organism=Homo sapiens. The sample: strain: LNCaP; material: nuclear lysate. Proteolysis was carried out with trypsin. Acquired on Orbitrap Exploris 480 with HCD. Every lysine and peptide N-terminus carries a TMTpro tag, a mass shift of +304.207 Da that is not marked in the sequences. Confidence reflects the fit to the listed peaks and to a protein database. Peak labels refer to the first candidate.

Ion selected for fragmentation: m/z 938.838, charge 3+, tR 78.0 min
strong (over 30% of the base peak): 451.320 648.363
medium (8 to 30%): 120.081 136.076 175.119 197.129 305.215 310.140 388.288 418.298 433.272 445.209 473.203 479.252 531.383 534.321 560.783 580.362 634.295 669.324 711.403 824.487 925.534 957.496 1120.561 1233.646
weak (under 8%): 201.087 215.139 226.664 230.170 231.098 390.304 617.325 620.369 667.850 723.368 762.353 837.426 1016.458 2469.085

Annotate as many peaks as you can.
451.320 is y1; 580.362 is y2; 711.403 is y3; 824.487 is y4; 925.534 is y5; 433.272 is b1; 534.321 is b2; 648.363 is b3; 957.496 is b6; 1120.561 is b7; 1233.646 is b8; 620.369 is a3; 197.129 is int(LT-18); 201.087 is int(EA); 215.139 is int(LT); 231.098 is int(TE); 310.140 is int(PPD); 473.203 is int(PPDY); 136.076 is imm(Y); 305.215 is tag ion

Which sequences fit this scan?
QTNPPDYLTEAELITLMEK - almost certain, 99%

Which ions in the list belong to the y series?
y1, y2, y3, y4 and y5.

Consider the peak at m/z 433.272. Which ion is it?
m/z 433.272 is b1: the first residue (Q), charge 1+.